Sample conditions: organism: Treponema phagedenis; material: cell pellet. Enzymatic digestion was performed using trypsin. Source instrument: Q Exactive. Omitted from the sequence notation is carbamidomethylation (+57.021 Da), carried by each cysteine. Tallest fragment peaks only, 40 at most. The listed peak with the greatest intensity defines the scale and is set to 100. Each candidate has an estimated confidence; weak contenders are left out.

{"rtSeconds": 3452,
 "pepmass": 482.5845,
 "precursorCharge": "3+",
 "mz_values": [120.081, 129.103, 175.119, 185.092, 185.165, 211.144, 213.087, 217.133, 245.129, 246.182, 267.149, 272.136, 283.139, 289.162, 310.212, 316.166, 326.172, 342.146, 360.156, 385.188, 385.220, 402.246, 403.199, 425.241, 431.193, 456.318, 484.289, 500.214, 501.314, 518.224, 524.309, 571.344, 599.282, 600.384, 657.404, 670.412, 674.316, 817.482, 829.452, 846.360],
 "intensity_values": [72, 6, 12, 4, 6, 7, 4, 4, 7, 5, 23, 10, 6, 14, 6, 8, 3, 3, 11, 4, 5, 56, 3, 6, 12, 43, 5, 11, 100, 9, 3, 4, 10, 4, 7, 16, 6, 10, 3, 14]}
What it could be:
1. DPFASVGDGVVLNR (0.99)
Modifications: none
Theoretical neutral mass: 1444.7310 Da
Mass error: +0.4 ppm
Cleavages seen: 12 of 13
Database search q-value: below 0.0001
Source protein: Arginine deiminase (arcA, A0AAE6IX00)
Position in protein: 162-175
Neutral mass: 1444.732 Da
Order not shown by the fragments: D1-P2
Assigned peaks:
Imm-F: 120.08
y1: 175.12
a2: 185.09
b2: 213.09
internal PF-CO: 217.13
internal PF: 245.13
y2-NH3: 272.14
y2: 289.16
internal PFA: 316.17
b3-H2O: 342.15
b3: 360.16
y3-NH3: 385.22
y3: 402.25
a4: 403.20
b4: 431.19
y4-NH3: 484.29
b5-H2O: 500.21
y4: 501.31
b5: 518.22
b6-H2O: 599.28
y5: 600.38
y6: 657.40
b7: 674.32
y8: 829.45
b9: 846.36
Likely also present: FFVDPLVK [z=2] - y2 246.18, y4 456.32, y5 571.34, y6 670.41, y7 817.48